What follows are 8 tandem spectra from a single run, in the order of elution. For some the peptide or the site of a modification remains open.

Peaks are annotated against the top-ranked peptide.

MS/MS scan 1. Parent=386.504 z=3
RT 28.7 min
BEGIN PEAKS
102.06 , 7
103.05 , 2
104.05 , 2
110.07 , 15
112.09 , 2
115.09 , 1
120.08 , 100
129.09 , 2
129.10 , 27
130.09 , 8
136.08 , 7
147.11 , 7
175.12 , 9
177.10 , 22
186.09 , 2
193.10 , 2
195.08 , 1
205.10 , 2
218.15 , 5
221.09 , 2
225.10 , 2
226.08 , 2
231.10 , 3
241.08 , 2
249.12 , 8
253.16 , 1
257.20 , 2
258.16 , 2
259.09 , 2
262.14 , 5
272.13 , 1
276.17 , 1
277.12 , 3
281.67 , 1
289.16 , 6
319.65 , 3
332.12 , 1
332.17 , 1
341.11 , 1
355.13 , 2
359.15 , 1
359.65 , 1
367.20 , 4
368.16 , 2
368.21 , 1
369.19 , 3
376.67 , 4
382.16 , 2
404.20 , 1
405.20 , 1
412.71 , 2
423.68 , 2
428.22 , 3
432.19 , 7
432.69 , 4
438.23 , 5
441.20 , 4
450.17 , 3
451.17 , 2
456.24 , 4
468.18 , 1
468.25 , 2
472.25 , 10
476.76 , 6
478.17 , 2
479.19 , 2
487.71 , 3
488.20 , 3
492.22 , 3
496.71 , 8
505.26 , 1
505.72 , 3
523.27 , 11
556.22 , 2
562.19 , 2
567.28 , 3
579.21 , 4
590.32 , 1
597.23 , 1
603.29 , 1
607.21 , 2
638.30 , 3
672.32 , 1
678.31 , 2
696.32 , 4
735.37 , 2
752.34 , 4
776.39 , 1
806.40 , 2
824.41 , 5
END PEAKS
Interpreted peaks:
F immonium 120.08
H immonium 110.07
y4 523.27
y1 175.12
a2 249.12
y8-H2O++ 496.71
E immonium 102.06
y7-H2O++ 432.19
y2 289.16
y4++ 262.14
y6++ 376.67
y7-NH3++ 432.69
y7++ 441.20
y6 752.34
y5 638.30
y8++ 505.72
y3-NH3 369.19
y5++ 319.65
internal EE-CO 231.10
b2 277.12
internal EE 259.09
internal EE-H2O 241.08
y6-NH3++ 368.16
R-NH3 immonium 112.09
y2-NH3 272.13
y4-H2O 505.26
Likeliest peptide: FEENDHPNR
How sure: 0.99
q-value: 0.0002 | From protein: Cytochrome b-c1 complex subunit 1, mitochondrial (COR1, P07256) | Protein positions: 151-159

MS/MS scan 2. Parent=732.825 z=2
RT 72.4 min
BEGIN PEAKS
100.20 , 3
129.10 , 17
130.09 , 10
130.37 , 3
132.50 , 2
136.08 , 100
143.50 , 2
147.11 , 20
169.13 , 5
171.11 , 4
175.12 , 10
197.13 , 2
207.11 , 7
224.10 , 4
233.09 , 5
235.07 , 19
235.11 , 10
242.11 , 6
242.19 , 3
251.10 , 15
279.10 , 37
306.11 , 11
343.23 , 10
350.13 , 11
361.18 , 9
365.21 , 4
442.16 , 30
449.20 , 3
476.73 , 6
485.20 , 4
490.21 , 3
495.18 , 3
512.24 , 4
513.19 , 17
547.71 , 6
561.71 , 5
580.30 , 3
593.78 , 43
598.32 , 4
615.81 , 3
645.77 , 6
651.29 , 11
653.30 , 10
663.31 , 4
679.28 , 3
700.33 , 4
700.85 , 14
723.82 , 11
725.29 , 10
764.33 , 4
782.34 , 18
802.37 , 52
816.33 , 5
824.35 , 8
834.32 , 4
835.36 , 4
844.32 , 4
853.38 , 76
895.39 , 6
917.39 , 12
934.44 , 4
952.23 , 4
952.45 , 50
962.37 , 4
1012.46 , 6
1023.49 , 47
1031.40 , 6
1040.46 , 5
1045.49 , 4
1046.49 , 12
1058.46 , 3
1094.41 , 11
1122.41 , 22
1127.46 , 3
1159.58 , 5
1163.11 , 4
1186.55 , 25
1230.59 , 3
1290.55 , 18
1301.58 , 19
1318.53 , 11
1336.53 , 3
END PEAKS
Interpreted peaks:
Y immonium 136.08
y7 853.38
y8 952.45
y9 1023.49
y10++ 593.78
b2 279.10
b3 442.16
y10 1186.55
b9 1122.41
y1 147.11
y11 1301.58
y6 782.34
y1-H2O 129.10
b4 513.19
a2 251.10
y11++ 651.29
precursor-H2O++ 723.82
internal DYA 350.13
b11 1318.53
internal YA 235.11
y1-NH3 130.09
y3 343.23
internal YA-CO 207.11
y8++ 476.73
internal PV-CO 169.13
b8 962.37
y7-H2O 835.36
y8-H2O 934.44
b7 834.32
a4 485.20
y6-H2O 764.33
y9++ 512.24
internal AV 171.11
internal DYAV 449.20
b4-H2O 495.18
internal PV 197.13
Likeliest peptide: YDYAVAEQC(+57.02)PVK, carrying a sodium ion in place of a proton (+21.982 Da) at an undetermined site
How sure: 0.90
From protein: Cytochrome b-c1 complex subunit 2, mitochondrial (QCR2, P07257) | Protein positions: 129-140

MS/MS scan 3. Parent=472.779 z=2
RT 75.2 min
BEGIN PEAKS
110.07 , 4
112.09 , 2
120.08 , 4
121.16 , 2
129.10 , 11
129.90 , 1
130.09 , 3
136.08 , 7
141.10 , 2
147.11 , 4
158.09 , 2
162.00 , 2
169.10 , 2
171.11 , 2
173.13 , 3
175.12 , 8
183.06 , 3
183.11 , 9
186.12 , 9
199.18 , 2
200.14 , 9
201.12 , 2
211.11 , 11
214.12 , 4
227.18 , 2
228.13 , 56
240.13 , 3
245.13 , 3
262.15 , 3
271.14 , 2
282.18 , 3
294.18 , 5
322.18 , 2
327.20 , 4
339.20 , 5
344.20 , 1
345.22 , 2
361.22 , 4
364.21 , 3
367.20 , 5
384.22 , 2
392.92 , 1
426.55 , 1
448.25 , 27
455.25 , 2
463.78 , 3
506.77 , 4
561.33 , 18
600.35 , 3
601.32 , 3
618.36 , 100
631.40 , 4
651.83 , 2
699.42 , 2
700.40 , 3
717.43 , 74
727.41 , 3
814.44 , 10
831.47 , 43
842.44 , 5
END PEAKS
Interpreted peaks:
y6 618.36
y7 717.43
b2 228.13
y8 831.47
y4 448.25
y5 561.33
b2-NH3 211.11
y8-NH3 814.44
internal LS-H2O 183.11
internal NV-CO 186.12
a2 200.14
y1 175.12
b4-NH3 367.20
internal NV 214.12
y3 361.22
b3 327.20
y2 262.15
y2-NH3 245.13
y6-H2O 600.35
y7-NH3 700.40
internal LS-CO 173.13
internal NVG 271.14
internal GL 171.11
b4 384.22
R-NH3 immonium 112.09
y1-NH3 158.09
internal LS 201.12
y7-H2O 699.42
y3-NH3 344.20
Likeliest peptide: INVGLSVSR
How sure: 0.99
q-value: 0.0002 | From protein: ATP synthase subunit alpha, mitochondrial (ATP1, P07251) | Protein positions: 402-410

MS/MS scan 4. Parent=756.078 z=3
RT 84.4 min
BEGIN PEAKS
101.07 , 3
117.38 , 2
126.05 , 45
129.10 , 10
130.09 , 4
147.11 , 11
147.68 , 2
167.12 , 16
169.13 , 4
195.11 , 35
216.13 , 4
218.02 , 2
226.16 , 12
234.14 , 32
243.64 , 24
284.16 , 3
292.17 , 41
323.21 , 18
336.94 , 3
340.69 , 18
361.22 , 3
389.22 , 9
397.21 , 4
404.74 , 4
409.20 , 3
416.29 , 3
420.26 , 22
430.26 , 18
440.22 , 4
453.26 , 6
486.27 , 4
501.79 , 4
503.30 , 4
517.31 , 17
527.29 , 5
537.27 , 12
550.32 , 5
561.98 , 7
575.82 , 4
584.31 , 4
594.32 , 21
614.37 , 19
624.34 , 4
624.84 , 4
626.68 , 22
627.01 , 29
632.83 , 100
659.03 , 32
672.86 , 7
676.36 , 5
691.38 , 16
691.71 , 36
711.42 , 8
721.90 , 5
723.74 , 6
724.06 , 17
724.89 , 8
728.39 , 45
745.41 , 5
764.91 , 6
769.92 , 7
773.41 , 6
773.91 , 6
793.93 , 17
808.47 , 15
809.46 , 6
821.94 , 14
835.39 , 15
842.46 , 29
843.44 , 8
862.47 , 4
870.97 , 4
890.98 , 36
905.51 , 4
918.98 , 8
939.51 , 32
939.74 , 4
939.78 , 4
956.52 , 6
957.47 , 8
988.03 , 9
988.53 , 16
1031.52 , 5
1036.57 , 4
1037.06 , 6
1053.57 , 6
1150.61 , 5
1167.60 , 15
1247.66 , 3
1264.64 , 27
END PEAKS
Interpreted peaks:
y12++ 632.83
y7 728.39
b3 292.17
y17++ 890.98
y20+++ M+1 691.71
b2 195.11
y2 234.14
y19+++ 659.03
y18++ 939.51
y16++ 842.46
y12 1264.64
internal PPPK 420.26
internal PPPPPK 614.37
internal PPK 323.21
y4 430.26
y15++ 793.93
internal PPPPK 517.31
y20+++ 691.38
y19++ M+1 988.53
a2 167.12
y11 1167.60
internal PPLND 537.27
internal PK 226.16
y1 147.11
y1-H2O 129.10
y19++ 988.03
b4 389.22
y9 957.47
b18++ 918.98
b15++ 769.92
y14++ 745.41
b11++ 550.32
y5-NH3 527.29
b10++ 501.79
y11++ 584.31
y1-NH3 130.09
b5 486.27
y2-H2O 216.13
internal PLND 440.22
y20++ 1036.57
a4 361.22
internal PVS 284.16
Likeliest peptide: PPPPPPPPPKPPLNDPSNPVSK
How sure: 0.99
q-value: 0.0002 | From protein: Mitochondrial inner membrane m-AAA protease component YTA12 (YTA12, P40341) | Protein positions: 155-176

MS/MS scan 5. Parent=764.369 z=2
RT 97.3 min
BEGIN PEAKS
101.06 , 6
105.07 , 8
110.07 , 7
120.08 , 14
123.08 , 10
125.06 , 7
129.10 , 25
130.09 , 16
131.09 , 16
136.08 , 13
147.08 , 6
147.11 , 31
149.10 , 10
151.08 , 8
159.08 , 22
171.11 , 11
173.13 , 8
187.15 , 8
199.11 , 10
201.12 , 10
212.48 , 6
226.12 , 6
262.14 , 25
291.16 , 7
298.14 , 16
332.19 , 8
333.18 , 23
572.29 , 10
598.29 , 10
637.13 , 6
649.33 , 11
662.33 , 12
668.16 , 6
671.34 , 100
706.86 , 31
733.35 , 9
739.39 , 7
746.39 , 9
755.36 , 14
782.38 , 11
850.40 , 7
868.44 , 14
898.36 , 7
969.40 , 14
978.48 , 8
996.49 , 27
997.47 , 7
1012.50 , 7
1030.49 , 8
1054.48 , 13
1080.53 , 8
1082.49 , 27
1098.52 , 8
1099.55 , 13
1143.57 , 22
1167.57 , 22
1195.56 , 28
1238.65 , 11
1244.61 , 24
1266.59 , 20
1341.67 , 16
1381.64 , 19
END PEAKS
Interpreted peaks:
y12++ 671.34
y13++ 706.86
y1 147.11
b11 1195.56
b10 1082.49
y9 996.49
y1-H2O 129.10
y2 262.14
y11 1244.61
y3 333.18
y10 1143.57
a2 159.08
a11 1167.57
b12 1266.59
b13 1381.64
y1-NH3 130.09
y12 1341.67
F immonium 120.08
precursor-H2O++ 755.36
y8 868.44
b9 969.40
a10 1054.48
y12-H2O++ 662.33
internal PT-CO 171.11
y10++ 572.29
internal PT 199.11
y9-H2O 978.48
b8 898.36
Likeliest peptide: DAPTFQESALIADK with a sodium ion in place of a proton (+21.982 Da) (unlocalised)
How sure: 0.90
From protein: ATP synthase subunit gamma, mitochondrial (ATP3, P38077) | Protein positions: 169-182

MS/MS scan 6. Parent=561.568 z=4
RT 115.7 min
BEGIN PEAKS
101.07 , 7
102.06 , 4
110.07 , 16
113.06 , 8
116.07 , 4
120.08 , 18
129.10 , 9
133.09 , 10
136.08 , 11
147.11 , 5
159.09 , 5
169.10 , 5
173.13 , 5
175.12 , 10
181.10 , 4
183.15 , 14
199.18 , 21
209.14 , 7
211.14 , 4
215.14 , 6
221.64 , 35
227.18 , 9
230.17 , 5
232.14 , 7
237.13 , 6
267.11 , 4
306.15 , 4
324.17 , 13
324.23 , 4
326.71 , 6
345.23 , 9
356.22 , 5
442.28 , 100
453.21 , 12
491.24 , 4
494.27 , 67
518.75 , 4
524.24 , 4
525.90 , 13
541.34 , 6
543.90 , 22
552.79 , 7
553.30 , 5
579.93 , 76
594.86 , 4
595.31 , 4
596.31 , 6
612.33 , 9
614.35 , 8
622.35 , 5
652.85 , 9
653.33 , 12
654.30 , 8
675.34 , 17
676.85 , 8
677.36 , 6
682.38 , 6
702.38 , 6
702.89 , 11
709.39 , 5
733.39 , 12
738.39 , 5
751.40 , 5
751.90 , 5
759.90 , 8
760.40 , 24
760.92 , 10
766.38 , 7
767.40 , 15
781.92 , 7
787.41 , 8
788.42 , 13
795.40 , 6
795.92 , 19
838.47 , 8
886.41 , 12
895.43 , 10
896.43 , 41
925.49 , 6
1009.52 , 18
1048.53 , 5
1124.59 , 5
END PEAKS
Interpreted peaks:
y4 442.28
y4++ 221.64
H immonium 110.07
b3 324.17
b4 453.21
y1 175.12
b12++ 652.85
y3 345.23
b14++ 759.90
y2 232.14
Q immonium 101.07
y5 541.34
b15++ 795.40
b13++ 702.38
b14-NH3++ M+1 751.90
b10 1048.53
b14-NH3++ 751.40
b2-H2O 169.10
E immonium 102.06
b3-H2O 306.15
Likeliest peptide: SVHEPVQTGLK(+57.02)AVDALVPIGR
How sure: 0.70
Alternatives: something unlisted 0.30

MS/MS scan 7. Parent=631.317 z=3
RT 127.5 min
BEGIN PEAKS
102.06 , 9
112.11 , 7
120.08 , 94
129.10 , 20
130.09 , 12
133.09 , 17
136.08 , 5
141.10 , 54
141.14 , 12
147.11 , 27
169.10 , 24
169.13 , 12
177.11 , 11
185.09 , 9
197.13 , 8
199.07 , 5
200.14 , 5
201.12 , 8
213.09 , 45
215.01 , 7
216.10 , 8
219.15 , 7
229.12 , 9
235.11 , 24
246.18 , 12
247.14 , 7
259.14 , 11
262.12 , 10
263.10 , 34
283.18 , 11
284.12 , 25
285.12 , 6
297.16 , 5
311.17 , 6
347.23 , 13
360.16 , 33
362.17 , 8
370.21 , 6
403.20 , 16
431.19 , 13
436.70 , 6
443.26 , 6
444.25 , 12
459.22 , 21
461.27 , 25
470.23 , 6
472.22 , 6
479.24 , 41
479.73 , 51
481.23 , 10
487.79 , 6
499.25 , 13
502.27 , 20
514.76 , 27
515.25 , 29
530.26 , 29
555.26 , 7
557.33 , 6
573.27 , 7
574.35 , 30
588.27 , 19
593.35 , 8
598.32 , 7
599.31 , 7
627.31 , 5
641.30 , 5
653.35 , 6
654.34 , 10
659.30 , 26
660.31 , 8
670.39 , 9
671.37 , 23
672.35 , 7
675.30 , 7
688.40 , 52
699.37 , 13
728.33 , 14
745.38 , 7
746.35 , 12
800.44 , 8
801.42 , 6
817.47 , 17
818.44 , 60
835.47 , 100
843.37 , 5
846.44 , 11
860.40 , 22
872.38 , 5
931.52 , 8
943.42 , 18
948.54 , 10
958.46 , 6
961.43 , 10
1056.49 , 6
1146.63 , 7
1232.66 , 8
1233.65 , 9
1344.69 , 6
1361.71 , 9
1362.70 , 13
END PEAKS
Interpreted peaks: none
Likeliest peptide: no confident match

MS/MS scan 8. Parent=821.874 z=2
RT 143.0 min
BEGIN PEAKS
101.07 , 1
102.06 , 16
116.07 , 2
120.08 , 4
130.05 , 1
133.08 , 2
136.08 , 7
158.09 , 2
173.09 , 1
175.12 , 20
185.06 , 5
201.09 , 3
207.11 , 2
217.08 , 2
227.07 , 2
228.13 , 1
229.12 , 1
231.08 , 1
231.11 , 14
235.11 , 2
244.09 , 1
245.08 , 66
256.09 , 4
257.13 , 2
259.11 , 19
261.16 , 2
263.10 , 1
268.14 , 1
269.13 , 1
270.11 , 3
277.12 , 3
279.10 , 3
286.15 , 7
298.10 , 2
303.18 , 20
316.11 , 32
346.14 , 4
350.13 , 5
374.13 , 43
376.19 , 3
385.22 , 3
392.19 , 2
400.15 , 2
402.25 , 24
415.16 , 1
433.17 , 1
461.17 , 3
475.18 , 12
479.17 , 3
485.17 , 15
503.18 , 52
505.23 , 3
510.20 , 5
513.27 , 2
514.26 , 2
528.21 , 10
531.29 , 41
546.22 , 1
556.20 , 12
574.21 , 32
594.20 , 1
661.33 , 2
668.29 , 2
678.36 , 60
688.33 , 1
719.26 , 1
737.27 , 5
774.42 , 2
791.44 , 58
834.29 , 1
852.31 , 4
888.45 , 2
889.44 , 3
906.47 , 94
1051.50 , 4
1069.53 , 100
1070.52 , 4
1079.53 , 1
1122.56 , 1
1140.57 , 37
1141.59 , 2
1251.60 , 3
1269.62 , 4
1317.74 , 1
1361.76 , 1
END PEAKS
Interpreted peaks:
y8 1069.53
y7 906.47
y5 678.36
y6 791.44
b4 503.18
b3 374.13
y4 531.29
y9 1140.57
b5 574.21
y3 402.25
y1 175.12
y2 303.18
b2-H2O 259.11
a1 102.06
b4-H2O 485.17
b5-H2O 556.20
a4 475.18
Y immonium 136.08
y2-NH3 286.15
b6 737.27
internal AYD 350.13
b7 852.31
F immonium 120.08
a3 346.14
internal YD 279.10
y3-NH3 385.22
internal EA 201.09
b2 277.12
y7-NH3 889.44
y10-H2O 1251.60
internal DLF 376.19
internal EAYD 479.17
internal D(-18.01)EAY 461.17
internal DLFE 505.23
y7-H2O 888.45
internal D(-18.01)EA 298.10
y4-H2O 513.27
y5-NH3 661.33
internal AY-CO 207.11
internal AY 235.11
internal D(-18.01)E 227.07
internal LF 261.16
y1-NH3 158.09
y6-NH3 774.42
y4-NH3 514.26
b6-H2O 719.26
internal VQ 228.13
b7-H2O 834.29
y9-H2O 1122.56
internal DL 229.12
internal EA-CO 173.09
Q immonium 101.07
Likeliest peptide: EFD(-18.01)EAYDLFEVQR
How sure: 0.80
Alternatives: EFDE(-18.01)AYDLFEVQR 0.10; something unlisted 0.10
Localization is not certain.
From protein: Cytochrome c oxidase subunit 6, mitochondrial (COX6, P00427) | Protein positions: 59-71

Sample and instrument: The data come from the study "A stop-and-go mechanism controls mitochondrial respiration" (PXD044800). The sample was taken from Saccharomyces cerevisiae. Protease used: trypsin. Analysis was carried out on Orbitrap Exploris 480.